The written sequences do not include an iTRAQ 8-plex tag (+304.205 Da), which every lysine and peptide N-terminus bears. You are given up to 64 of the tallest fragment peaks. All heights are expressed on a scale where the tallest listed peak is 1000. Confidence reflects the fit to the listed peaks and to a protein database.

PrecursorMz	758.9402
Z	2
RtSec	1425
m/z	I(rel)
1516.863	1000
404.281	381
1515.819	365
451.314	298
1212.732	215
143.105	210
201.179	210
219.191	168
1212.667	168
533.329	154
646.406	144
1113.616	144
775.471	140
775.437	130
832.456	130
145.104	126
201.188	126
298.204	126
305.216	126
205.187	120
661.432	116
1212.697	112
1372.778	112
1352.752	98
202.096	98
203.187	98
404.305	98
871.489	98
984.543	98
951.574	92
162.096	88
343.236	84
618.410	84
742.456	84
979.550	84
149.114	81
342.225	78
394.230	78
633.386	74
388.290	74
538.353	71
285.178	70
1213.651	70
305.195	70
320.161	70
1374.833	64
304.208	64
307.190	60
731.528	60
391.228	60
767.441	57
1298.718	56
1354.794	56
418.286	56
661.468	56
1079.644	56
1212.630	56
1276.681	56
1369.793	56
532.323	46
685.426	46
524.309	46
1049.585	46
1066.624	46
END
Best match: VEIEGFSK (99%)
Mods: only the fixed ones | Molecular formula: C55[13C]14H113N15[15N]2O20 | Cleavages seen: 7 of 7 | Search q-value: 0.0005 | Organism: Thermococcus eurythermalis | Observed mass: 1515.866 Da
Peak annotations: 404.28 (b1); 451.31 (y1); 533.33 (b2); 646.41 (b3); 1113.62 (y7); 775.44 (b4); 832.46 (b5); 305.22 (intact tag); 871.49 (y5); 984.54 (y6); 618.41 (a3); 742.46 (y4); 979.55 (b6); 538.35 (y2); 685.43 (y3)

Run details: Material from Thermococcus eurythermalis was analysed. Experimental condition: strain: A501; material: cells; medium: Thermococcales rich medium; time: mid-exponential phase; mixed conditions: pH 4, pH 7 (control), pH 9; genome: CP008887-CP008888. Digested with trypsin. Note that the instrument was TripleTOF 5600.